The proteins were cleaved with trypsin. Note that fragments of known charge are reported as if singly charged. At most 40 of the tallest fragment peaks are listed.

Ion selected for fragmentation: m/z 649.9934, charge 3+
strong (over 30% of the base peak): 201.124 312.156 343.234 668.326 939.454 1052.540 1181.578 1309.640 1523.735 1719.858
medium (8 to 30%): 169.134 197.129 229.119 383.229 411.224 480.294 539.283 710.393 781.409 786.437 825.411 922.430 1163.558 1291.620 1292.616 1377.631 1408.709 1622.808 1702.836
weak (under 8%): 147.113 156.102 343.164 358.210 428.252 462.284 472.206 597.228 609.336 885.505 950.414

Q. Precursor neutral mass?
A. Computed: 1946.958 Da. Method: (m/z − 1.00728) × 3.

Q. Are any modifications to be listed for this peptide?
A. No modification to report.

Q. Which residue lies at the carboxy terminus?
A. K = lysine.

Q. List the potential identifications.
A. DIPVDVQEINDTEHPVK (almost certain, 99%)

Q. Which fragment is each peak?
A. 147.113 [y1], 169.134 [internal PV-CO], 197.129 [internal PV], 201.124 [a2], 229.119 [b2], 312.156 [internal PVD], 343.164 [internal DVQ], 343.234 [y3], 411.224 [internal PVDV], 462.284 [y4-H2O], 472.206 [internal DVQE], 480.294 [y4], 539.283 [internal PVDVQ], 609.336 [y5], 668.326 [internal PVDVQE], 825.411 [y7], 922.430 [y8-NH3], 939.454 [y8], 1052.540 [y9], 1181.578 [y10], 1291.620 [y11-H2O], 1292.616 [y11-NH3], 1309.640 [y11], 1408.709 [y12], 1523.735 [y13], 1622.808 [y14], 1702.836 [y15-NH3], 1719.858 [y15]

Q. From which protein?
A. Plexin domain-containing protein 2 (LOC113503654, A0A7E5WMB2, Trichoplusia ni), residues 306 to 322.

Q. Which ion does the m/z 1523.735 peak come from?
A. It is y13 at m/z 1523.735: the last 13 residues (DVQEINDTEHPVK), charge 1+.